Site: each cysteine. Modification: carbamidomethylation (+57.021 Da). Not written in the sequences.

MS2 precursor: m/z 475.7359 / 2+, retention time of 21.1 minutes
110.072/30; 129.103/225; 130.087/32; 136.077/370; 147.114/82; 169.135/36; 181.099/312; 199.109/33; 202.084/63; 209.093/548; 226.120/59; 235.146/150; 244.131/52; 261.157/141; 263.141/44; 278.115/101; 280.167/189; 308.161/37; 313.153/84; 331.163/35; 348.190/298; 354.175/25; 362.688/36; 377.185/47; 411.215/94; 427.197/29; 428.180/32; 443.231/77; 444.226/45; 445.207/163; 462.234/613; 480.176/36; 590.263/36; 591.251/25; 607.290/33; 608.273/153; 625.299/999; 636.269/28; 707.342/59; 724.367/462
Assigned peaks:
- y1-H2O, 129.103
- y1-NH3, 130.087
- imm. Y, 136.077
- y1, 147.114
- a2, 199.109
- int(NS), 202.084
- b2-H2O, 209.093
- int(VY-CO), 235.146
- y2-NH3, 244.131
- y2, 261.157
- int(VY), 263.141
- int(YN), 278.115
- b3-H2O, 308.161
- y5^2, 313.153
- y3-NH3, 331.163
- y3, 348.190
- y6-NH3^2, 354.175
- y6^2, 362.688
- int(VYN), 377.185
- y7^2, 411.215
- y4-H2O, 444.226
- y4-NH3, 445.207
- y4, 462.234
- y5-H2O, 607.290
- y5-NH3, 608.273
- y5, 625.299
- y6-NH3, 707.342
- y6, 724.367
Assignment: EPVYNSNK (confident, 99%)
Elemental formula: C41H63N11O15
Precursor error: +7.1 ppm
Matched intensity: 85%
Bond coverage: 7 of 7
Neutral mass: 949.457 Da
Order taken from the database: none

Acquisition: The origin of the sample is Homo sapiens. Digested with trypsin. These are HCD spectra.